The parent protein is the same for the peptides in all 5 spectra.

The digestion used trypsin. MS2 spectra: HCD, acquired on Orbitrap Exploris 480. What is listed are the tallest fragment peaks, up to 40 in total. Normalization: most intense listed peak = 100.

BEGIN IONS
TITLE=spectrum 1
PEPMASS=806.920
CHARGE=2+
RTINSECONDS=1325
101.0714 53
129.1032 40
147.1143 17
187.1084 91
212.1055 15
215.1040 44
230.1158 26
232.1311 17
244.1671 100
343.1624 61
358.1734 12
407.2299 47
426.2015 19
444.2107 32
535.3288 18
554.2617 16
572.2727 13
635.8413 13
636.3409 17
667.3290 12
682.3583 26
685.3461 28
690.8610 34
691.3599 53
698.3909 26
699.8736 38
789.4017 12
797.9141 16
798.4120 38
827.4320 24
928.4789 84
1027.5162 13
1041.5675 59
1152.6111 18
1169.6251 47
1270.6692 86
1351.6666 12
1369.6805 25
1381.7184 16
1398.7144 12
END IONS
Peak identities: y1 (147.1143), y2 (244.1671), y3 (407.2299), y4 (535.3288), y5 (698.3909), y6 (827.4320), y7 (928.4789), y8 (1041.5675), y9 (1169.6251), y10 (1270.6692), y10 2+ (635.8413), y11 (1398.7144), y11 2+ (699.8736), b2 (215.1040), b3 (343.1624), b4 (444.2107), b5 (572.2727), b6 (685.3461), b11 (1369.6805), y1-H2O (129.1032), y9-NH3 (1152.6111), y11-NH3 (1381.7184), y11-H2O 2+ (690.8610), y11-NH3 2+ (691.3599), b4-H2O (426.2015), b5-H2O (554.2617), b11-H2O (1351.6666), a2 (187.1084), parent-H2O 2+ (797.9141), parent-NH3 2+ (798.4120), internal QT-H2O (212.1055), internal QT (230.1158), internal QTQ (358.1734), immonium Q (101.0714), y10 2+ M+1 (636.3409)
Proposed sequence: DVQTQLTEYKYPK (firm)

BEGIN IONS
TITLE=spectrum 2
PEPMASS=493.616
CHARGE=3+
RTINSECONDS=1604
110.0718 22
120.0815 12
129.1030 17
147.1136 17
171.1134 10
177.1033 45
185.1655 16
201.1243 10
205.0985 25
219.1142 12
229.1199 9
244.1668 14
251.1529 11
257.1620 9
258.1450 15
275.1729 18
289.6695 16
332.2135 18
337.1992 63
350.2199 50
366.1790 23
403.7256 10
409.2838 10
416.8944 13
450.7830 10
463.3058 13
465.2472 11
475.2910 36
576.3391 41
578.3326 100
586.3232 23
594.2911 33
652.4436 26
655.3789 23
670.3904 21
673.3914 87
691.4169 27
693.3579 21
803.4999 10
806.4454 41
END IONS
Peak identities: y1 (147.1136), y2 (275.1729), y4 (475.2910), y5 (576.3391), y6 (673.3914), y6 2+ (337.1992), b3 (350.2199), b4 (463.3058), b5 (578.3326), b5 2+ (289.6695), b6 (691.4169), b7 (806.4454), b7 2+ (403.7256), y1-H2O (129.1030), y2-H2O (257.1620), y2-NH3 (258.1450), y6-H2O (655.3789), b3-H2O (332.2135), a2 (185.1655), internal SI (201.1243), internal ID (229.1199), internal HI (251.1529), internal HID (366.1790), internal VHID (465.2472), immonium H (110.0718)
Proposed sequence: IVHIDIDPTSIQK (firm)

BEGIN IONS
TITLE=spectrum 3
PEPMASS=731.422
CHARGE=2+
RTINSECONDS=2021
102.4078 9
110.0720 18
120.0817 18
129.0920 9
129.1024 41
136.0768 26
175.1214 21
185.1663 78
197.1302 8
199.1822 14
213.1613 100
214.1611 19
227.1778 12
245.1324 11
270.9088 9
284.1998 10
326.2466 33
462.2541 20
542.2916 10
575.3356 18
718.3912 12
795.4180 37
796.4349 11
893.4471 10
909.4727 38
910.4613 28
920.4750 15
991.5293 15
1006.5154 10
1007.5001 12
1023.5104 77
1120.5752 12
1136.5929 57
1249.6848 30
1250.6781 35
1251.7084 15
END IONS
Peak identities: y1 (175.1214), y4 (462.2541), y5 (575.3356), y7 (795.4180), y8 (909.4727), y9 (1023.5104), y10 (1136.5929), y11 (1249.6848), b2 (213.1613), b3 (326.2466), a2 (185.1663), internal IL-CO (199.1822), internal IL (227.1778), immonium Y (136.0768), y11 M+1 (1250.6781)
Proposed sequence: IVILNNGYLGMVR (firm)

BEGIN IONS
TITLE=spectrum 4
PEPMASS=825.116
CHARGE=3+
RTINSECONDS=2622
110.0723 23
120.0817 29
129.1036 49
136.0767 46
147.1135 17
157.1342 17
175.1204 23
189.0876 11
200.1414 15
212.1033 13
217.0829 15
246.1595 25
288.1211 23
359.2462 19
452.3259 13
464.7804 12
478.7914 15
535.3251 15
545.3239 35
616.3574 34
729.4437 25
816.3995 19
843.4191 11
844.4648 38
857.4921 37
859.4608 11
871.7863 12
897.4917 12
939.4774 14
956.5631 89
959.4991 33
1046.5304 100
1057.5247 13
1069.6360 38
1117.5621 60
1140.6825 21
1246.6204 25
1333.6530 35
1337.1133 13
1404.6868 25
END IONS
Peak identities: y1 (175.1204), y2 (246.1595), y3 (359.2462), y4 (545.3239), y5 (616.3574), y6 (729.4437), y7 (844.4648), y8 (959.4991), y9 (1046.5304), y10 (1117.5621), y11 (1246.6204), y12 (1333.6530), y13 (1404.6868), b4 (452.3259), b9 (857.4921), b10 (956.5631), b11 (1069.6360), b11 2+ (535.3251), b12 (1140.6825), internal SE-CO (189.0876), internal SE (217.0829), internal ASE (288.1211), immonium Y (136.0767)
Proposed sequence: KPIIYAGGGVIASEASDDLAWLAR (firm)

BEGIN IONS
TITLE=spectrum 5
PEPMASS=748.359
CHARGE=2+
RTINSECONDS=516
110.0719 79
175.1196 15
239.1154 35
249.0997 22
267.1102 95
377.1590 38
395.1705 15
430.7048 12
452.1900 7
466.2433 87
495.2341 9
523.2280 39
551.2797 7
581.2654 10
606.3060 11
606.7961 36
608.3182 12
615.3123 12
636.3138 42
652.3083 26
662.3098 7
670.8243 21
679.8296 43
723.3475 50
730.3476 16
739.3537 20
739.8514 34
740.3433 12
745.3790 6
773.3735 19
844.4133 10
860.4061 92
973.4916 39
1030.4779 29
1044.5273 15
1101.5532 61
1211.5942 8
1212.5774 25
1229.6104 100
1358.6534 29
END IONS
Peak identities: y1 (175.1196), y4 (466.2433), y5 (581.2654), y6 (652.3083), y7 (723.3475), y8 (860.4061), y8 2+ (430.7048), y9 (973.4916), y10 (1044.5273), y11 (1101.5532), y11 2+ (551.2797), y12 (1229.6104), y12 2+ (615.3123), y13 (1358.6534), y13 2+ (679.8296), b2 (267.1102), b3 (395.1705), b4 (452.1900), b5 (523.2280), b6 (636.3138), b7 (773.3735), b8 (844.4133), b10 (1030.4779), y12-H2O (1211.5942), y12-NH3 (1212.5774), y12-H2O 2+ (606.3060), y12-NH3 2+ (606.7961), y13-H2O 2+ (670.8243), b2-H2O (249.0997), b3-H2O (377.1590), a2 (239.1154), a5 (495.2341), a6 (608.3182), a7 (745.3790), parent-H2O 2+ (739.3537), parent-NH3 2+ (739.8514), immonium H (110.0719)
Proposed sequence: HEQGAIHAADGYAR (firm)

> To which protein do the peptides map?
Acetolactate synthase (ilvB, A0A4P6HKF5, Solidesulfovibrio carbinolicus).

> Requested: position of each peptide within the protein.
HEQGAIHAADGYAR (48-61), DVQTQLTEYKYPK (162-174), KPIIYAGGGVIASEASDDLAWLAR (204-227), IVHIDIDPTSIQK (296-308), IVILNNGYLGMVR (466-478).

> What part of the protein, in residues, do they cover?
The sequence coverage is 77 of 562 residues, equal to 14%.